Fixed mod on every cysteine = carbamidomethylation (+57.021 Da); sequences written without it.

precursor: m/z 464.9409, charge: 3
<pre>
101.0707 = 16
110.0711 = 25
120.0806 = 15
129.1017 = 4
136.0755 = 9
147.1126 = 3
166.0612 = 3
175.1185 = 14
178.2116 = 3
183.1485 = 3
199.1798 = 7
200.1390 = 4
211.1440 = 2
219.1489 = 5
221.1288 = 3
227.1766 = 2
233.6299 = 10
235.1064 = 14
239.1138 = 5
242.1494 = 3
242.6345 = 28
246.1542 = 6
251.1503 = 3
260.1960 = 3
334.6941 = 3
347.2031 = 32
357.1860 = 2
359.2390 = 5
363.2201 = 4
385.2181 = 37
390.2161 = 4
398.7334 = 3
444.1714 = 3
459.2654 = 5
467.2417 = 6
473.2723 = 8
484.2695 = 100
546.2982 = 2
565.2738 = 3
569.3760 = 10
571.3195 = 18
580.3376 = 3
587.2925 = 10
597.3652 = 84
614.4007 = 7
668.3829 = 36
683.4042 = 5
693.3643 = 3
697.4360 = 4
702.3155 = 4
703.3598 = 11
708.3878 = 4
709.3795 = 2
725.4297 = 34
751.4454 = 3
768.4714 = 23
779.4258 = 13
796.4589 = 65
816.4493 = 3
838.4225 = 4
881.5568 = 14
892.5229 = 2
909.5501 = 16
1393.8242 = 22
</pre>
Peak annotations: immonium Q (101.0707), immonium H (110.0711), y1 (175.1185), y4-H2O^2+ (233.6299), int. HT (239.1138), int. LQ (242.1494), y4^2+ (242.6345), y2 (246.1542), int. IH (251.1503), y6^2+ (334.6941), y3 (347.2031), b6^2+ (363.2201), b3 (385.2181), b7^2+ (398.7334), precursor-NH3^3+ (459.2654), a5 (569.3760), b5-NH3 (580.3376), b5 (597.3652), y6 (668.3829), a6 (697.4360), b6 (725.4297), a7 (768.4714), b7 (796.4589), a8 (881.5568), b8-NH3 (892.5229), b8 (909.5501)
Hits:
#1 RLDVLQAIHTAR | 0.99
Modifications: none; Monoisotopic mass: 1391.7997 Da; Mass error: +0.8 ppm

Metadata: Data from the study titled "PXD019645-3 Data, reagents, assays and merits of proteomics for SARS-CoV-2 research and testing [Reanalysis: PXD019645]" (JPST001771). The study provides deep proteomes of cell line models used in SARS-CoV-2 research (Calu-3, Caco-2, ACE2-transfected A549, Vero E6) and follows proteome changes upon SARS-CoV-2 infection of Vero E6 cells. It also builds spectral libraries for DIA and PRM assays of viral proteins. Recorded for this sample: material: cells. The protein sample was treated with trypsin for digestion. The experiment used Orbitrap Fusion Lumos as its mass spectrometer.